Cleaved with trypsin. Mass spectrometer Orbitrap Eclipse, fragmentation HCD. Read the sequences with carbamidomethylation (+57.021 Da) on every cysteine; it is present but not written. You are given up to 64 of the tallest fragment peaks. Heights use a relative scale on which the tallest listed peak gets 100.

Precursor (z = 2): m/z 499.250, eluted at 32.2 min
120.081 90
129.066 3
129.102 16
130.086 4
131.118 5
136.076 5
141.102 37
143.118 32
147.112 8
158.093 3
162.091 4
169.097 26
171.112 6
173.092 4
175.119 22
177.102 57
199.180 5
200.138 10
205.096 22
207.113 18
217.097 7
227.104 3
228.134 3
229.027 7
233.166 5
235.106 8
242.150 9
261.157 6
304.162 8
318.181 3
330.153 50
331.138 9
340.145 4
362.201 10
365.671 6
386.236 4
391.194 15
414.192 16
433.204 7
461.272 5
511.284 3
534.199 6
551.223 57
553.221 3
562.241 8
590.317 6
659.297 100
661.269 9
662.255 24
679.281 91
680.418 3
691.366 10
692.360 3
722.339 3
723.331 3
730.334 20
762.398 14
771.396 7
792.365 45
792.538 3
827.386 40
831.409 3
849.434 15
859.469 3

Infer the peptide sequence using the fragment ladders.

The neutral mass calculated from the precursor m/z 499.250 and charge 2+ is 996.485 Da.

y-ion ladder, read starting at the C-terminus, from H2O plus a proton (19.018):
y1 175.119: +156.101 = R
y2 304.162: +129.043 = E
y3 433.204: +129.042 = E
y4 562.241: +129.037 = E
y5 659.297: +97.056 = P
y6 730.334: +71.037 = A
y7 827.386: +97.052 = P
Difference between MH+ and the last y ion: 170.11 = perhaps A + V, or G + L/I (order unknown)

These steps get as far as [170.11]PAPEEER, leaving the gaps open.

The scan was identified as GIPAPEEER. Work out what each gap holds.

GI accounts for the 170.11 gap (calc. 170.106).
The peptide's calculated mass is 996.488 Da.

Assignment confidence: 99%
Fragment ions: [(175.119, "y1"), (304.162, "y2"), (433.204, "y3"), (562.241, "y4"), (659.297, "y5"), (330.153, "y5²⁺"), (730.334, "y6"), (365.671, "y6²⁺"), (827.386, "y7"), (171.112, "b2"), (158.093, "y1-NH3"), (143.118, "a2")]
Probably mixed in: FSATEVTNK (2+, m/z 498.75): y1 147.112, b2 235.106, y2 261.157, y3 362.201, y4 461.272, y5 590.317, y7 762.398, y8 849.434